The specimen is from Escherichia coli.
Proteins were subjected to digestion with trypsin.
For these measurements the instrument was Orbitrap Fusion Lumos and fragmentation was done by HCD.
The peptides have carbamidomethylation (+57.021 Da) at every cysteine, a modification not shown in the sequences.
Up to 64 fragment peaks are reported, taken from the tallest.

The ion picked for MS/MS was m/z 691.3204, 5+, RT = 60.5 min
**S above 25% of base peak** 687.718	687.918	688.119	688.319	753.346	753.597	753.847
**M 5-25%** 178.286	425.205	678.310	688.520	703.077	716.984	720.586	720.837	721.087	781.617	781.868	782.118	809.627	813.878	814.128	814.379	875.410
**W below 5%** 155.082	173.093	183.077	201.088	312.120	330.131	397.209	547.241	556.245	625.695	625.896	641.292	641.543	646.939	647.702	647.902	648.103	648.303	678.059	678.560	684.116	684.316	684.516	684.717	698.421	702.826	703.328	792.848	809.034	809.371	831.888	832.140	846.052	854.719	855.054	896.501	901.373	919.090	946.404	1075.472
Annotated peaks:
mz,ion
946.404,y8
547.241,y9++ +F
792.848,y14++
901.373,y16++ +GC
646.939,y17+++ +H
716.984,y19+++ +PL
809.034,y21+++ +YI
854.719,y22+++ +H
201.088,b2 +EA
330.131,b3 +E
1075.472,y9-H2O
183.077,b2-H2O
312.120,b3-H2O
425.205,b4-H2O
556.245,b5-H2O
173.093,a2
687.718,p-H2O^5
687.918,p-NH3^5
688.119,p-NH3^5 13C
688.319,p-NH3^5 13C2
688.520,p-NH3^5 13C3
809.371,y21+++ 13C
855.054,y22+++ 13C
Top candidate: EAEIMAVFHYIPLHGCPAGEHFGEFHGEDR 0.90
Mass error: +4.4 ppm
Intensity explained: 50%
From protein: dTDP-4-amino-4,6-dideoxygalactose transaminase (wecE, P27833)
Protein positions: 312-341
Organism: Escherichia coli
Measured neutral mass: 3451.566 Da